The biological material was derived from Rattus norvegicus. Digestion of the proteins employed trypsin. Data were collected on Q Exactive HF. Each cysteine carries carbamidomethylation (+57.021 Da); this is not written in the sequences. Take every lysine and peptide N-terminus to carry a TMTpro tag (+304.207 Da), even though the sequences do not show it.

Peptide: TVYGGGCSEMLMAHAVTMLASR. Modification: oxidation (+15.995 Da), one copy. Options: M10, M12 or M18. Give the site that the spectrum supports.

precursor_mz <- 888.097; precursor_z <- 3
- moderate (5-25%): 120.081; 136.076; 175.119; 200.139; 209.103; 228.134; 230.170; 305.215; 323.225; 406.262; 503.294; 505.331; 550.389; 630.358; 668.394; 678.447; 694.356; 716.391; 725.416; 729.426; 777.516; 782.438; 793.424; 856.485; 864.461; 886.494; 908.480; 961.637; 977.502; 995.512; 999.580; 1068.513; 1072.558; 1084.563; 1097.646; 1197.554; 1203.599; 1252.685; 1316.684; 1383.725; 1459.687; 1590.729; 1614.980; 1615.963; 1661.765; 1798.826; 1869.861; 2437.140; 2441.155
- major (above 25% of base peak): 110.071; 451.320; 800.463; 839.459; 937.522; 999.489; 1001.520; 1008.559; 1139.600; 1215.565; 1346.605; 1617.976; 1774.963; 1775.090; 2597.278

The peptide is TVYGGGCSEMLMAHAVTM[Oxidation]LASR; the site is M18. Ion evidence (y8 at 864.461, y9 at 1001.520 and y10 at 1072.558) fits M18, not M12. The assignment to M18 agrees with y8 at 864.461, y9 at 1001.520 and b10 at 1346.605, while the assignment to M10 does not.

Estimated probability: 99%
Fragment matches: 110.071 H immonium; 136.076 Y immonium; 175.119 y1; 305.215 intact tag; 406.262 b1; 505.331 b2; 630.358 y6-CH4SO; 668.394 b3; 694.356 y6; 725.416 b4; 729.426 y7-CH4SO; 782.438 b5; 793.424 y7; 800.463 y8-CH4SO; 839.459 b6; 864.461 y8; 937.522 y9-CH4SO; 999.489 b7; 1001.520 y9; 1008.559 y10-CH4SO; 1068.513 b8-H2O; 1072.558 y10; 1139.600 y11-CH4SO; 1197.554 b9-H2O; 1203.599 y11; 1215.565 b9; 1252.685 y12-CH4SO; 1316.684 y12; 1346.605 b10; 1383.725 y13-CH4SO; 1459.687 b11; 1590.729 b12; 1661.765 b13; 1798.826 b14; 1869.861 b15